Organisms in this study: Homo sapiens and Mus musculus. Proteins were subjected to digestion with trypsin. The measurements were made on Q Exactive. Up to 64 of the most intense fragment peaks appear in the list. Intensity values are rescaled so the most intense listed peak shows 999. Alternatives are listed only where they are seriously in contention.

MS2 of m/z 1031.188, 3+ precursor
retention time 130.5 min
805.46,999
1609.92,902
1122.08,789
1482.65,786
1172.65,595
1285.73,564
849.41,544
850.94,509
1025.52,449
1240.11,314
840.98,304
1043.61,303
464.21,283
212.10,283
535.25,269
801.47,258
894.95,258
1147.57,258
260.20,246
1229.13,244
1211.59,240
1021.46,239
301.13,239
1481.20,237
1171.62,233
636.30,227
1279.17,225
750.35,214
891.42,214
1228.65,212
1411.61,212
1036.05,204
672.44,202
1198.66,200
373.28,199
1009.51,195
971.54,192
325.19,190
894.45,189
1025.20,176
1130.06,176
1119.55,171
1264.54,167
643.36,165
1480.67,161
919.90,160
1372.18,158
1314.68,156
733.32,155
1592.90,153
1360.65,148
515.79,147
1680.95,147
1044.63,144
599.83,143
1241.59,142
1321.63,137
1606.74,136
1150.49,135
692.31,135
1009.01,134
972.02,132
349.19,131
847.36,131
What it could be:
- YGKDATNVGDEGGFAPNILENKEGLELLK - 0.99
Elemental formula: C136H215N35O47; Monoisotopic mass: 3090.5510 Da; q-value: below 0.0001; Protein: Alpha-enolase (ENO1, P06733); Organism: Homo sapiens; Measured neutral mass: 3090.542 Da; Stretches of unproven order: Y1-K3, G9-D10, P16-N17, N21-K22, G24-E26, L28-K29
Identified fragments:
- 260.20: y2
- 373.28: y3
- 672.44: y6
- 801.47: y7
- 1043.61: y9
- 1172.65: y10
- 1285.73: y11
- 643.36: y11++
- 1609.92: y14
- 805.46: y14++
- 1680.95: y15
- 840.98: y15++
- 971.54: y18++
- 1036.05: y19++
- 1122.08: y21++
- 1171.62: y22++
- 1228.65: y23++
- 1279.17: y24++
- 1314.68: y25++
- 1372.18: y26++
- 349.19: b3
- 464.21: b4
- 535.25: b5
- 636.30: b6
- 750.35: b7
- 849.41: b8
- 1021.46: b10
- 1150.49: b11
- 1264.54: b13
- 1411.61: b14
- 1482.65: b15
- 847.36: b17++
- 1592.90: y14-NH3
- 733.32: b7-NH3
- 1025.20: precursor-H2O+++
- 1025.52: precursor-NH3+++
- 212.10: int(PN)
- 325.19: int(PNI)